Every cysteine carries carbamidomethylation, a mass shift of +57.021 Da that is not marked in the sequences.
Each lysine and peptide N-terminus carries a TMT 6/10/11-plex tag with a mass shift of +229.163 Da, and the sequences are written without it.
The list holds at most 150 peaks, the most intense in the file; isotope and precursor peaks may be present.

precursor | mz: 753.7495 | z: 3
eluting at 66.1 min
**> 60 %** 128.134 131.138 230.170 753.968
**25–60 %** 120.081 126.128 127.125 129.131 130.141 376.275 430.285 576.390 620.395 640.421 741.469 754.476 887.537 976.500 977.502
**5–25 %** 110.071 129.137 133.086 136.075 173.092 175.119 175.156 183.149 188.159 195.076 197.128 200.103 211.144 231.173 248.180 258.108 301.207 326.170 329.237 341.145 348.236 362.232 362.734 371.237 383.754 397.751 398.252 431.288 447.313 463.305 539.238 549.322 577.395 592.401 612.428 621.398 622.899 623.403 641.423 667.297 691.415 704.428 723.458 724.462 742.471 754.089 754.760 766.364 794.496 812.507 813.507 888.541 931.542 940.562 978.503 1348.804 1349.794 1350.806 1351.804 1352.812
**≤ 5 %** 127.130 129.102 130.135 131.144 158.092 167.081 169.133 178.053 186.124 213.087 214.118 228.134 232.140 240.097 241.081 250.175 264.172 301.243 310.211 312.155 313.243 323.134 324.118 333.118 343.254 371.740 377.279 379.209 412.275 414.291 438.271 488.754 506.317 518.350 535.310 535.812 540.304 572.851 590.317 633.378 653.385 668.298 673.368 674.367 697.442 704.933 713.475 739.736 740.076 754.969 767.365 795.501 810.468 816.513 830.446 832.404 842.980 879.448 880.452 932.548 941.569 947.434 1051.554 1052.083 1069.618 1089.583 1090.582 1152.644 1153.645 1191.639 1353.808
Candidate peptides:
1) VTPLTAQETLPLVQCFGR (confidence 99%)
Theoretical neutral mass: 2258.2296 Da; Neutral mass: 2258.227 Da; Residues whose order the peaks leave open: P3-L4, E8-T9
What each peak is: 120.08: F immonium, 126.13: tag reporter, 127.13: tag reporter, 127.13: tag reporter, 128.13: tag reporter, 129.13: tag reporter, 129.14: tag reporter, 130.14: tag reporter, 130.14: tag reporter, 131.14: tag reporter, 131.14: tag reporter, 158.09: y1-NH3+, 175.12: y1+, 230.17: tag ion, 231.17: tag ion isotope, 232.14: y2+, 301.24: a1+, 310.21: int(PLV), 329.24: b1+, 379.21: y3+, 412.28: b2-H2O+, 430.29: b2+, 431.29: b2+ isotope, 438.27: int(PLVQ), 488.75: y8++, 539.24: y4+, 612.43: a4+, 640.42: b4+, 641.42: b4+ isotope, 667.30: y5+, 668.30: y5+ isotope, 713.48: a5+, 723.46: b5-H2O+, 724.46: b5-H2O+ isotope, 741.47: b5+, 742.47: b5+ isotope, 766.36: y6+, 767.37: y6+ isotope, 794.50: b6-H2O+, 795.50: b6-H2O+ isotope, 812.51: b6+, 813.51: b6+ isotope, 879.45: y7+, 880.45: y7+ isotope, 940.56: b7+, 941.57: b7+ isotope, 976.50: y8+, 977.50: y8+ isotope, 978.50: y8+ 2nd isotope, 1089.58: y9+, 1090.58: y9+ isotope, 1152.64: b9-H2O+, 1153.65: b9-H2O+ isotope

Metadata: Digestion was done with trypsin.